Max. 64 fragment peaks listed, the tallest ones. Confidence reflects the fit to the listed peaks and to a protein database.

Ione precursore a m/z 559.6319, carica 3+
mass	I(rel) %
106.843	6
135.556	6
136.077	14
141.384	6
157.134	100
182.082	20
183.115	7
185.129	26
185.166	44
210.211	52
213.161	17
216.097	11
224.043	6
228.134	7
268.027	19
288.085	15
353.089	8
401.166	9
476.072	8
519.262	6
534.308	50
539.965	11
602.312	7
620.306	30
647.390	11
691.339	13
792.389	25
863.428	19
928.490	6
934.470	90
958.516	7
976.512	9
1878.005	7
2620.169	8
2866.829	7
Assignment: VLSSSQVLATATNETR
Est. probability: 99%
Next best: none
Elemental formula: C69H121N21O27
Mass error: -0.1 ppm
Cleavages seen: 8 of 15
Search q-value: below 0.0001
Protein match: Putative sensory transducer protein YvaQ (yvaQ, O32239)
Protein positions: 270-285
Protein's organism: Bacillus subtilis
Neutral mass: 1675.874 Da
Stretches of unproven order: V1-L2, S3-Q6, N13-R16
Identified fragments:
185.166,a2
620.306,y5
792.389,y7
863.428,y8
213.161,b2
691.339,y6
976.512,y9
602.312,b6
519.262,y4

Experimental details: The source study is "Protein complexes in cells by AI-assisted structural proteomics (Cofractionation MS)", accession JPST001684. The sample is from Bacillus subtilis subsp. subtilis str. 168. Sample conditions: strain: 168. Enzymatic digestion was performed using trypsin. MS used: Q Exactive.